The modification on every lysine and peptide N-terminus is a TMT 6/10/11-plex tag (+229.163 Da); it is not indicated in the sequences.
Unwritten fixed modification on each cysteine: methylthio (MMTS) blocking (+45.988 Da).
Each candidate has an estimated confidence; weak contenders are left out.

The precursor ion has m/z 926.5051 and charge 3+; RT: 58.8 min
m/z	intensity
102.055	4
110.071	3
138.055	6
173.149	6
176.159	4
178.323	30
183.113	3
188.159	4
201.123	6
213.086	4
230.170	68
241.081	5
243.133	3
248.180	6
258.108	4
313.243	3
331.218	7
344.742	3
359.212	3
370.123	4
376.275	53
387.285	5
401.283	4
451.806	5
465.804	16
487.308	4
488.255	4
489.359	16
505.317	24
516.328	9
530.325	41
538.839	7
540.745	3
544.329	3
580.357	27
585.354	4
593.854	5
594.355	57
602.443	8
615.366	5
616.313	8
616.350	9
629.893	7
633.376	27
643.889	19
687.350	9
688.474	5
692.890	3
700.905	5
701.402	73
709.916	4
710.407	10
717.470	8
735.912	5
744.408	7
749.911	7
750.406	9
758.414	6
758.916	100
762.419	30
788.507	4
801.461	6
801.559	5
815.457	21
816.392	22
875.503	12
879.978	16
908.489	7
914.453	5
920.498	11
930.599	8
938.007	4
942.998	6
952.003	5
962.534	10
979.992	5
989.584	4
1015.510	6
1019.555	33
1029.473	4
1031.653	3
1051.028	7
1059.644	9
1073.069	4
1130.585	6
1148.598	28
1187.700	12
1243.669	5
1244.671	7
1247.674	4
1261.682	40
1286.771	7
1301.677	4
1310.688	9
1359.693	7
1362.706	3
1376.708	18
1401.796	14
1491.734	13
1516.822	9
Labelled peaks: b9^2 at 758.916 | b8^2 at 701.402 | cleaved tag at 230.170 | b6^2 at 594.355 | y1 at 376.275 | b5^2 at 530.325 | y9 at 1261.682 | y7 at 1019.555 | y4 at 762.419 | y8 at 1148.598 | y3 at 633.376 | y2 at 505.317 | b10^2 at 815.457 | b7^2 at 643.889 | y10 at 1376.708 | b11^2 at 879.978 | b4^2 at 465.804 | b8 at 1401.796 | y11 at 1491.734 | b6 at 1187.700 | y5 at 875.503 | precursor-18^3 at 920.498 | y6 at 962.534 | b5 at 1059.644 | b9 at 1516.822 | y3-17 at 616.350 | b9-17^2 at 750.406 | b4 at 930.599 | b12^2 at 908.489 | y4-18 at 744.408 | b7 at 1286.771 | y10-17 at 1359.693 | b9-18^2 at 749.911 | b1 at 331.218 | b13-18^2 at 942.998 | y8-18 at 1130.585 | int SL at 201.123 | y3-18 at 615.366 | b2 at 688.474 | b3 at 801.559 | b13^2 at 952.003 | y9-18 at 1243.669 | Imm-E at 102.055 | b15^2 at 1073.069 | y2-18 at 487.308 | int Q(deam)Q at 258.108 | b6-18^2 at 585.354 | b3^2 at 401.283 | int SL-18 at 183.113 | b2^2 at 344.742 | b8-17^2 at 692.890 | a5 at 1031.653 | int LE at 243.133
Shortlist:
#1 TKLEQ(deam)QVDDLEGSLEQEK (0.99)
Modified residues: deamidation on Q5; Theoretical neutral mass: 2776.4951 Da; Error: -0.6 ppm; Explained intensity: 73%; Backbone bonds with an ion: 17 of 17; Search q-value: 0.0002; Observed mass: 2776.493 Da; Order taken from the database: none

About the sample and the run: Material from Mus musculus was analysed. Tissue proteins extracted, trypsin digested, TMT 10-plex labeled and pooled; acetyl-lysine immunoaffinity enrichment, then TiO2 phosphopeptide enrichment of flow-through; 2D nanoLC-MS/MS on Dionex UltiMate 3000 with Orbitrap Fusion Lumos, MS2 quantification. Cleaved with trypsin. Instrument | Orbitrap Fusion Lumos.